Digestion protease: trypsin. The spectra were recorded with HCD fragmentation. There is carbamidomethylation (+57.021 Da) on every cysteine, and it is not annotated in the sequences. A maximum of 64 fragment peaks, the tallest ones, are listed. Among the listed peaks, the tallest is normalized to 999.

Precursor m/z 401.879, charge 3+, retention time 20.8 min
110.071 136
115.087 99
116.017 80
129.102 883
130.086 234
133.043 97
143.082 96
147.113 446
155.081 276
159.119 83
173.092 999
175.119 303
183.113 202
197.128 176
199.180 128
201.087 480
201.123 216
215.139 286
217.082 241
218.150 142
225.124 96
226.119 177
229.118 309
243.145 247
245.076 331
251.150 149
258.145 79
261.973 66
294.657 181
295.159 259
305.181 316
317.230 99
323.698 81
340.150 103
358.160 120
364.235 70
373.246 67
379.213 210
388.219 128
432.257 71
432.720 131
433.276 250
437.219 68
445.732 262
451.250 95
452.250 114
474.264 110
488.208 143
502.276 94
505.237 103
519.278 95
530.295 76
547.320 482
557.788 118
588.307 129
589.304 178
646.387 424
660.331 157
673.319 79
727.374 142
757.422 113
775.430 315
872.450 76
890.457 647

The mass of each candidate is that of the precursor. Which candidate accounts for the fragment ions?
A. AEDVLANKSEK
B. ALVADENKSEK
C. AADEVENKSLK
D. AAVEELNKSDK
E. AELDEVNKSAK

AELDEVNKSAK, candidate E. Matched fragment ions of the b and y series: 3 for A, 1 for B, 2 for C, 3 for D and 13 for E.

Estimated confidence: very high, 99%
Interpreted peaks: y1-18 = 129.10, y1-17 = 130.09, y1 = 147.11, a2 = 173.09, b2 = 201.09, y2-17 = 201.12, internal DE-28 = 217.08, y2 = 218.15, internal LD = 229.12, internal NK = 243.15, internal DE = 245.08, y3 = 305.18, y6^2+ = 323.70, internal ELD-18 = 340.15, internal ELD = 358.16, y7-18^2+ = 379.21, y7^2+ = 388.22, y4 = 433.28, y8-17^2+ = 437.22, y8^2+ = 445.73, y9^2+ = 502.28, y5-17 = 530.30, y5 = 547.32, y10-18^2+ = 557.79, y6 = 646.39, y7-18 = 757.42, y7 = 775.43, y8-18 = 872.45, y8 = 890.46